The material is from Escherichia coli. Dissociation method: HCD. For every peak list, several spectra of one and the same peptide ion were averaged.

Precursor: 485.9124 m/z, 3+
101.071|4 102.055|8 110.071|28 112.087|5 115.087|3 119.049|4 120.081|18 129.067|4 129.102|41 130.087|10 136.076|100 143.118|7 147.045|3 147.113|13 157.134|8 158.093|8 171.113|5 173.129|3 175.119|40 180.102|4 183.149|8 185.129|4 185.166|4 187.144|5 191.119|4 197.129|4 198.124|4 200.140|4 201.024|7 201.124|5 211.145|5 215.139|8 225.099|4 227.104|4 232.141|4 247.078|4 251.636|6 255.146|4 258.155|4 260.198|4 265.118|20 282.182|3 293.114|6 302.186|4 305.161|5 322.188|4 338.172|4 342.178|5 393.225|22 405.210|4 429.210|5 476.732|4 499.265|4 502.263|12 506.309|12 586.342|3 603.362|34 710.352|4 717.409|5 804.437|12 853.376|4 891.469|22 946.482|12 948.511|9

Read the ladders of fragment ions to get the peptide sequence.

A neutral mass of 1454.715 Da follows from the precursor at m/z 485.9124 with charge 3+.

Start at 19.018 (water plus a proton) and follow the y series from the C-terminus:
y1 175.119: +156.101 = R
y2 322.188: +147.069 = F
y3 393.225: +71.037 = A
y4 506.309: +113.084 = L/I
y5 603.362: +97.053 = P
y6 717.409: +114.047 = N
y7 804.437: +87.028 = S
y8 891.469: +87.032 = S
End of the y ladder to MH+: 564.25 = a gap, left open

b series, read from the N-terminus, starting from a proton (1.007):
b2 293.114: +292.107 = a gap that could be E + Y
b ion 853.376: +560.262 = a gap, left open

Given the precursor mass, the b ion at 293.114 and the y ion at 891.469 break bonds that are 272.15 apart: a gap, left open

Combined: [gap 292.107][gap 272.15]SSNPLAFR. These steps give only the mass of each gap. L is written for L/I.

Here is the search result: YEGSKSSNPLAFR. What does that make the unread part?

YE weighs 292.106, for the gap of 292.107.
GSK weighs 272.148, for the gap of 272.15.
Peptide mass: 1454.715 Da (calculated).

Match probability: 99%
Peaks accounted for: 175.12: y1+; 322.19: y2+; 393.23: y3+; 506.31: y4+; 603.36: y5+; 302.19: y5++; 717.41: y6+; 804.44: y7+; 891.47: y8+; 293.11: b2+; 853.38: b8+; 158.09: y1-NH3+; 305.16: y2-NH3+; 265.12: a2+; 157.13: internal-LA-CO; 183.15: internal-PL-CO; 185.13: internal-LA; 211.15: internal-PL; 282.18: internal-PLA; 102.06: imm. E; 112.09: imm. R-NH3; 120.08: imm. F; 136.08: imm. Y